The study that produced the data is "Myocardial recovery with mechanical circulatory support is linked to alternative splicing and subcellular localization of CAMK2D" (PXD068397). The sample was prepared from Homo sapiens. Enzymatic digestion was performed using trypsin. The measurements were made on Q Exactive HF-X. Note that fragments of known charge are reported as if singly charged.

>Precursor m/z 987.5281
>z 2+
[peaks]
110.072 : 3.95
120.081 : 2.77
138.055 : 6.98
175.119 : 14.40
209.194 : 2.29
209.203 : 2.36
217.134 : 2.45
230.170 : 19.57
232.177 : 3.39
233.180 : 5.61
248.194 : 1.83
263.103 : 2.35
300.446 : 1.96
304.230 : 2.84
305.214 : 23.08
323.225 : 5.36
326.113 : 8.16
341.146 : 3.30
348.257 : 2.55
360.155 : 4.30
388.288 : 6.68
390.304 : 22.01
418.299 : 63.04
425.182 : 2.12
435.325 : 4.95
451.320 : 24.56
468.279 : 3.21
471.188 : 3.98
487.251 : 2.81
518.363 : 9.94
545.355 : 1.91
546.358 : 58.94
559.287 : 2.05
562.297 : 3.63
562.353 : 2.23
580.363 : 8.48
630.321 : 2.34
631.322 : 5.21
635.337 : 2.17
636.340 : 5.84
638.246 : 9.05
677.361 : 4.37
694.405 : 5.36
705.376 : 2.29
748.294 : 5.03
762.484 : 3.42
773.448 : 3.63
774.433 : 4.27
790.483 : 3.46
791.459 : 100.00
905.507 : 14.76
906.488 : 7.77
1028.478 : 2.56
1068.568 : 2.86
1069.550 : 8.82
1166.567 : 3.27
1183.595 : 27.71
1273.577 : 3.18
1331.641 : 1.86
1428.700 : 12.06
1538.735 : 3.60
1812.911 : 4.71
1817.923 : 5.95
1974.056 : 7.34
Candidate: [TMTpro]-LQPFDYDPNEK[TMTpro], probability 0.99
Molecular formula: C78[13C]14H138N16[15N]4O27
Calculated mass: 1973.0391 Da
Matched intensity: 74%
Cleavages seen: 10 of 10
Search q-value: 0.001
Observed mass: 1973.042 Da
Peptide ends: one end was not made by the enzyme
Assigned peaks:
120.081: immonium F
263.103: int. FD
305.214: cleaved tag
341.146: int. PNE
360.155: int. PFD
390.304: a1
418.299: b1
451.320: y1
518.363: a2
546.358: b2
562.353: y2-H2O
580.363: y2
638.246: int. PFDYD
694.405: y3
762.484: a4
773.448: b4-NH3
774.433: y4-NH3
790.483: b4
791.459: y4
905.507: b5
906.488: y5
1068.568: b6
1069.550: y6
1166.567: b7-NH3
1183.595: b7
1331.641: y8
1428.700: y9
1538.735: y10-H2O
1974.056: p